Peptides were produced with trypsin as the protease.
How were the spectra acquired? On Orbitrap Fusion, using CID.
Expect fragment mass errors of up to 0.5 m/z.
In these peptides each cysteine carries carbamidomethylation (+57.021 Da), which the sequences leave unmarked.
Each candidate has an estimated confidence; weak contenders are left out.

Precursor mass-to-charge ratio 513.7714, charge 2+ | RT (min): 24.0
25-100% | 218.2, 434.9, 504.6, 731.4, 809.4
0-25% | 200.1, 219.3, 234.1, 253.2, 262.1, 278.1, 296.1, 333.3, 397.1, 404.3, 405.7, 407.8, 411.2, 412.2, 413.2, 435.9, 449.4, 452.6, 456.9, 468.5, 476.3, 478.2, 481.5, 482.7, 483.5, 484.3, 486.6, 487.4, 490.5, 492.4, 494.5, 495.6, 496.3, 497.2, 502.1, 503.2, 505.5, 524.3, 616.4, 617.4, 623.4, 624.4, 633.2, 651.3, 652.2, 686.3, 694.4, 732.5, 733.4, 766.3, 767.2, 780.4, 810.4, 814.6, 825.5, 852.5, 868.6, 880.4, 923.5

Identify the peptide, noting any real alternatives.
SAHDLVADAK
Confidence: confident

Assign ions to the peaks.
y2 at 218.2 | b3-H2O at 278.1 | y3 at 333.3 | y4 at 404.3 | b4 at 411.2 | b4 isotope at 412.2 | y8^2+ at 434.9 | a5 at 496.3 | parent-H2O^2+ at 504.6 | b5 at 524.3 | y6 at 616.4 | y6 isotope at 617.4 | b6 at 623.4 | b6 isotope at 624.4 | b7 at 694.4 | y7 at 731.4 | y7 isotope at 732.5 | b8 at 809.4 | b8 isotope at 810.4 | y8 at 868.6 | b9 at 880.4

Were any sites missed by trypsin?
Zero.

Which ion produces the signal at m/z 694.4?
m/z 694.4, ion b7, the first 7 residues (SAHDLVA), charge 1+.